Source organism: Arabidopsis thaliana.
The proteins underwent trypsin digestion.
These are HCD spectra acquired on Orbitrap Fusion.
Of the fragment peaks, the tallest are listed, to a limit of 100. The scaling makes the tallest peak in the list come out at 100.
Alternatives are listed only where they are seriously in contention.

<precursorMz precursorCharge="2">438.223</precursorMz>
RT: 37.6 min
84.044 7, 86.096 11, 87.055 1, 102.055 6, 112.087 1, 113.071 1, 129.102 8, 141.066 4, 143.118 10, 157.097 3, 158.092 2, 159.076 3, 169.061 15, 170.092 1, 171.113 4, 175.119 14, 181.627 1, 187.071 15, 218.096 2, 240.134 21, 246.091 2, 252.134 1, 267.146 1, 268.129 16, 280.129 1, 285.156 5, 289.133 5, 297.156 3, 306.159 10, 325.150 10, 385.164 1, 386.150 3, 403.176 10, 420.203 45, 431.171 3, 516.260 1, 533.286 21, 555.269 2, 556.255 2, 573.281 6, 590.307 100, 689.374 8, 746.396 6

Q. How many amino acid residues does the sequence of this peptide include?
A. A total of 8 residues.

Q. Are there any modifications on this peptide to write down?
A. Nope.

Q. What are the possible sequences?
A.
  EGVGLNMR (confidence 0.99)

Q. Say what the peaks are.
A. 175.119: y1+, 306.159: y2+, 420.203: y3+, 533.286: y4+, 267.146: y4++, 590.307: y5+, 689.374: y6+, 746.396: y7+, 187.071: b2+, 158.092: y1-NH3+, 289.133: y2-NH3+, 403.176: y3-NH3+, 516.260: y4-NH3+, 573.281: y5-NH3+, 169.061: b2-H2O+, 268.129: b3-H2O+, 325.150: b4-H2O+, 102.055: a1+, 159.076: a2+, 129.102: internal GV-CO, 143.118: internal GL-CO, 157.097: internal GV, 171.113: internal GL, 218.096: internal NM-CO, 246.091: internal NM, 285.156: internal GLN, 84.044: E-H2O immonium, 86.096: L/I immonium, 87.055: N immonium, 112.087: R-NH3 immonium

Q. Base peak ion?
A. The peak at m/z 590.307 comes from y5+, that is, the last 5 residues (GLNMR), charge 1+.

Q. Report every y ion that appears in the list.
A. y1, y2, y3, y4, y5, y6 and y7.